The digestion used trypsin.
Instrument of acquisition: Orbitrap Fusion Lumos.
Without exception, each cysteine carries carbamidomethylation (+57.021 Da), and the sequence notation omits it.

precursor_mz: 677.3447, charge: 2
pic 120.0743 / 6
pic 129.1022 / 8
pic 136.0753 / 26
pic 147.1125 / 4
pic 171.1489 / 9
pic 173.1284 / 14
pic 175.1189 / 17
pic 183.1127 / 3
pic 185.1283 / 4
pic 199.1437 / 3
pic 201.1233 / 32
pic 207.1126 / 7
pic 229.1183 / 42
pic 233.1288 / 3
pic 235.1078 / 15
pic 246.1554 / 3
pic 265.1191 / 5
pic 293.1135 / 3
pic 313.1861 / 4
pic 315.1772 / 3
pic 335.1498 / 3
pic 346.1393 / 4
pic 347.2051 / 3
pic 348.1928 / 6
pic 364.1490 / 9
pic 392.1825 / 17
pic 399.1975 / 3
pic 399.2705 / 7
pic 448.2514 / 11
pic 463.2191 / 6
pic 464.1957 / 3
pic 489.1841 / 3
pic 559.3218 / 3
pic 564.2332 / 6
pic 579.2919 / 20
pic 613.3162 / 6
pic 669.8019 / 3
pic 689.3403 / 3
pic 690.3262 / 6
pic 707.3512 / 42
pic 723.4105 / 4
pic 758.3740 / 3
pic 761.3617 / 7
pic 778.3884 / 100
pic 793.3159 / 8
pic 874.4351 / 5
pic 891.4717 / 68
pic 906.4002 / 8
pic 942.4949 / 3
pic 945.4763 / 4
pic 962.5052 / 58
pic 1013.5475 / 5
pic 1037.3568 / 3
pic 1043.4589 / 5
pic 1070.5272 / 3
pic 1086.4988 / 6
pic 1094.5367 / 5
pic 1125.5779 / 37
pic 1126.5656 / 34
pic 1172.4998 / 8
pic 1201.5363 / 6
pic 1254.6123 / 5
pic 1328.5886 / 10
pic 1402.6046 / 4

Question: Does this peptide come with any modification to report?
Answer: No modifications to list.

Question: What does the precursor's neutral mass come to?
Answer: First m/z − 1.00728, then × 2: 1352.675 Da.

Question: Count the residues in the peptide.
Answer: 12 residues in total.

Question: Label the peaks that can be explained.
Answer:
y1 +R	175.1189
y2 +A	246.1554
y3 +T	347.2051
y4 +T	448.2514
y5 +M	579.2919
y6 +Q	707.3512
y7 +A	778.3884
y8 +L	891.4717
y9 +A	962.5052
y10 +Y	1125.5779
y11 +E	1254.6123
b2 +VE	229.1183
b3 +Y	392.1825
b4 +A	463.2191
y6-H2O	689.3403
y6-NH3	690.3262
y7-NH3	761.3617
y9-NH3	945.4763
b7-NH3	758.3740
a2	201.1233
internal AL	185.1283
internal YA-CO	207.1126
internal YA	235.1078
internal EY-CO	265.1191
internal EY	293.1135
internal LAQ	313.1861
internal EYA-H2O	346.1393
internal YAL	348.1928
internal EYA	364.1490
Y immonium	136.0753

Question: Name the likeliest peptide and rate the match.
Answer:
1) VEYALAQMTTAR | secure

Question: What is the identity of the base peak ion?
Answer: The identity of the m/z 778.3884 peak is y7: the last 7 residues (AQMTTAR), charge 1+.

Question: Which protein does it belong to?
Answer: AMP-dependent synthetase/ligase domain-containing protein (g.21917, A0A1B6EWZ6, Cuerna arida), residues 94 to 105; it is shared, with other genes numbering 1.

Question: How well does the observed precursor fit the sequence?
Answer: The error is -0.7 ppm relative to the theoretical m/z of 677.3452.

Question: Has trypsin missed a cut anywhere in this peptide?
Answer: Zero missed sites.